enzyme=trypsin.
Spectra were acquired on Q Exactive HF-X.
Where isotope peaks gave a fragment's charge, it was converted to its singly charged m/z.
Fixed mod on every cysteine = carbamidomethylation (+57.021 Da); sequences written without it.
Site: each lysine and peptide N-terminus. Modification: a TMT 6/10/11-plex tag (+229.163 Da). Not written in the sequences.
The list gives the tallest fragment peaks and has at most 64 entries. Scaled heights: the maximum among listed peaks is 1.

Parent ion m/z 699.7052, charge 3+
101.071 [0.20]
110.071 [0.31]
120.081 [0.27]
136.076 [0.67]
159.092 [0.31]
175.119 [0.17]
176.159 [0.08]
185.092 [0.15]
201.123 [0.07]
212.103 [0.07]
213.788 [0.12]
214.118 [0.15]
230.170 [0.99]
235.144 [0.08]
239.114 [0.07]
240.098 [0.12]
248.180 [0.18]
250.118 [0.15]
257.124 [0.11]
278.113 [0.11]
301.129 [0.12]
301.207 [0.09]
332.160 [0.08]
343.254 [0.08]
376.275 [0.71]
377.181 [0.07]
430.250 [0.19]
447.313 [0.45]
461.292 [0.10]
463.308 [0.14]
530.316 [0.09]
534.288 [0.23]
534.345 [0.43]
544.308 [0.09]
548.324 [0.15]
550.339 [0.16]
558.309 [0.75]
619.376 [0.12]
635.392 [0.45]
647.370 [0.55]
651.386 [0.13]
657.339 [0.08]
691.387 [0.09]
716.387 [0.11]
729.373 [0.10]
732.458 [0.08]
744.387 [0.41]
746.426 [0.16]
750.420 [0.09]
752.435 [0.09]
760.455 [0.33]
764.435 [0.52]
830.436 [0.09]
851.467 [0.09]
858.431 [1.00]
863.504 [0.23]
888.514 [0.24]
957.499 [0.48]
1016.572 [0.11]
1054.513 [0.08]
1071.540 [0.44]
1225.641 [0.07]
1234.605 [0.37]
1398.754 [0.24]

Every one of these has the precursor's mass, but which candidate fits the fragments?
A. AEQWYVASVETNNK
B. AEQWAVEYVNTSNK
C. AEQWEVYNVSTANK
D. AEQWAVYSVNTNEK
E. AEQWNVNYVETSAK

Final answer: E, AEQWNVNYVETSAK. Count the b and y ions that match: 5 for A, 5 for B, 5 for C, 5 for D and 14 for E.

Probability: 99%
Fragment assignments: 858.431: b5, 230.170: whole tag, 558.309: b3, 376.275: y1, 136.076: imm Y, 764.435: y5, 957.499: b6, 447.313: y2, 635.392: y4, 1071.540: b7, 534.345: y3, 744.387: b4, 1234.605: b8, 159.092: imm W, 863.504: y6, 101.071: imm Q, 430.250: b2, 746.426: y5-H2O, 250.118: int NY-CO, 214.118: int NV, 301.129: int WN, 278.113: int NY, 301.207: b1, 530.316: a3, 830.436: a5, 1054.513: b7-NH3, 377.181: int VNY